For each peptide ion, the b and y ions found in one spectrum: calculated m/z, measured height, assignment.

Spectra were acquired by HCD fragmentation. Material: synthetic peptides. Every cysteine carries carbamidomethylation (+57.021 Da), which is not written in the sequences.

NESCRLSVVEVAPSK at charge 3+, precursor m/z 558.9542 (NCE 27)
BEGIN PEAKS
147.113[3] = y1
234.145[2] = y2
244.093[21] = b2
251.155[1] = y5++
315.676[1] = y6++
324.132[2] = b5++
331.125[2] = b3
331.198[34] = y3
365.211[10] = y7++
380.674[2] = b6++
402.235[19] = y4
414.745[1] = y8++
424.190[6] = b7++
473.724[5] = b8++
501.303[25] = y5
523.258[3] = b9++
587.780[3] = b10++
592.854[3] = y11++
630.346[44] = y6
637.314[1] = b11++
647.257[2] = b5
672.869[13] = y12++
716.385[100] = y13++
729.414[35] = y7
760.341[2] = b6
780.906[11] = y14++
828.483[7] = y8
847.373[9] = b7
915.515[4] = y9
946.441[18] = b8
1045.510[2] = b9
1174.552[1] = b10
END PEAKS

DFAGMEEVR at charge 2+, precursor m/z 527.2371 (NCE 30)
BEGIN PEAKS
175.119[6] = y1
263.103[53] = b2
274.187[12] = y2
332.160[3] = y5++
334.140[8] = b3
360.671[1] = y6++
391.161[4] = b4
396.189[2] = y7++
403.230[7] = y3
469.724[1] = y8++
522.202[1] = b5
532.273[20] = y4
663.313[14] = y5
720.334[88] = y6
791.372[100] = y7
END PEAKS

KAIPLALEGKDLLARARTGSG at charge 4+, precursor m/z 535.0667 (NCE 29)
BEGIN PEAKS
163.071[1] = y2
200.139[3] = b2
297.702[1] = b6++
313.223[10] = b3
410.276[4] = b4
415.574[1] = y12+++
434.581[12] = y13+++
477.595[5] = y14+++
501.296[13] = y10++
515.290[13] = y15+++
523.360[7] = b5
538.969[7] = y16+++
548.279[1] = y6
558.810[10] = y11++
568.837[3] = b11++
576.664[3] = y17+++
594.397[19] = b6
609.015[100] = y18+++
622.857[5] = y12++
646.709[20] = y19+++
651.368[38] = y13++
670.388[15] = y20+++
715.889[34] = y14++
772.431[14] = y15++
807.950[17] = y16++
836.524[2] = b8
864.492[3] = y17++
913.018[8] = y18++
END PEAKS

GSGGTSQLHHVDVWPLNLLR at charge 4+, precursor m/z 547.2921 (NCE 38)
BEGIN PEAKS
145.061[14] = b2
175.119[45] = y1
202.082[1] = b3
259.104[4] = b4
288.203[16] = y2
360.151[2] = b5
363.237[13] = y6++
401.287[19] = y3
481.726[1] = b10++
515.330[100] = y4
588.773[37] = b12++
628.414[41] = y5
638.307[19] = b13++
725.467[86] = y6
731.347[10] = b14++
806.460[1] = y13++
825.385[3] = b9
911.546[4] = y7
962.444[4] = b10
1061.512[1] = b11
1176.539[4] = b12
1275.608[4] = b13
END PEAKS

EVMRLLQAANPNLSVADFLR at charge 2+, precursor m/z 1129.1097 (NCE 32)
BEGIN PEAKS
175.119[36] = y1
435.271[100] = y3
516.260[13] = b4
807.436[19] = y7
870.487[12] = b7
1012.561[15] = b9
1015.054[13] = y18++
1064.588[25] = y19++
1126.604[37] = b10
1131.616[32] = y10
1245.659[20] = y11
1316.696[22] = y12
1515.791[12] = y14
1628.875[11] = y15
1822.948[45] = b17
END PEAKS

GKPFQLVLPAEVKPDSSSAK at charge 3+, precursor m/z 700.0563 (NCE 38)
BEGIN PEAKS
147.113[26] = y1
186.124[19] = b2
218.150[6] = y2
305.182[7] = y3
346.167[4] = y7++
392.214[4] = y4
410.214[3] = y8++
479.246[24] = y5
594.273[7] = y6
608.314[40] = y12++
664.856[10] = y13++
671.388[9] = b6
691.326[100] = y7
770.456[7] = b7
819.421[21] = y8
883.540[10] = b8
918.489[10] = y9
1047.532[8] = y10
1118.569[6] = y11
1215.622[35] = y12
1328.706[8] = y13
END PEAKS

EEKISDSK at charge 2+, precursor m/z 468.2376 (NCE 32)
BEGIN PEAKS
147.113[100] = y1
234.145[76] = y2
339.195[8] = y6++
436.204[37] = y4
549.288[33] = y5
677.383[15] = y6
END PEAKS